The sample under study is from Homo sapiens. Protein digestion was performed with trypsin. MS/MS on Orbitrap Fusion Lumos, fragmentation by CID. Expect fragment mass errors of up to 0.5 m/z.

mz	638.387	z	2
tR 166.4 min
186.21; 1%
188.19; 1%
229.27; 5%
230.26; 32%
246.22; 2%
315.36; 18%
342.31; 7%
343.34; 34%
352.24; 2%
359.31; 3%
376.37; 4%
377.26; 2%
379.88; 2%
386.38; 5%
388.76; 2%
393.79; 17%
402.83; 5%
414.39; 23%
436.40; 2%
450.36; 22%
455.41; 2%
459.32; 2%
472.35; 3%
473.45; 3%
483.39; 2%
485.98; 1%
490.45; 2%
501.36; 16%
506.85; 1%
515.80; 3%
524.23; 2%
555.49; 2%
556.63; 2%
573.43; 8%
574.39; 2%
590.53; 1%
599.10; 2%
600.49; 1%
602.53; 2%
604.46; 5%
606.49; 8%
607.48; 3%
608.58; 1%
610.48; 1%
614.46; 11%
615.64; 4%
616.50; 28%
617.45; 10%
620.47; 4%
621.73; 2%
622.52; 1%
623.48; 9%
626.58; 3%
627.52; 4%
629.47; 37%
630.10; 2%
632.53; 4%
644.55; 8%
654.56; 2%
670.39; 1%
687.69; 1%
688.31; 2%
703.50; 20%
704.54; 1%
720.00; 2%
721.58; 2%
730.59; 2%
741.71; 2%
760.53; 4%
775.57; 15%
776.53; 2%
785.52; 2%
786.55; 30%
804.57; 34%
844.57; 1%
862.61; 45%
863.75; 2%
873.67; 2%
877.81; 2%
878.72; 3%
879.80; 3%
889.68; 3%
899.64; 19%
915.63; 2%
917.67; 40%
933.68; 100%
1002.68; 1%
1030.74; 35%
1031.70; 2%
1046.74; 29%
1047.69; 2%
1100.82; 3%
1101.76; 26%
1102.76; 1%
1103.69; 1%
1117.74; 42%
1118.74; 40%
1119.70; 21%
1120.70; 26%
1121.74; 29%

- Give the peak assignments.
  229.27 = y2-NH3, 315.36 = a1, 342.31 = y3-NH3, 343.34 = b1, 359.31 = y3, 386.38 = a2, 414.39 = b2, 455.41 = y4-NH3, 472.35 = y4, 483.39 = b3-H2O, 501.36 = b3, 555.49 = y5-H2O, 573.43 = y5, 574.39 = y5 isotope, 604.46 = a4, 614.46 = b4-H2O, 615.64 = b4-H2O isotope, 626.58 = y6-H2O, 627.52 = y6-NH3, 629.47 = p-H2O++, 632.53 = b4, 644.55 = y6, 703.50 = b5, 704.54 = b5 isotope, 775.57 = y7, 776.53 = y7 isotope, 786.55 = b6-H2O, 804.57 = b6, 862.61 = y8, 863.75 = y8 isotope, 889.68 = a7, 899.64 = b7-H2O, 917.67 = b7, 933.68 = y9, 1030.74 = b8, 1031.70 = b8 isotope, 1101.76 = b9, 1102.76 = b9 isotope

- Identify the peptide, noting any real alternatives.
  (+229.16)-LASMATLLAR - confident

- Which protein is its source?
  28S rRNA (cytosine-C(5))-methyltransferase (NSUN5, Q96P11), residues 264 to 273.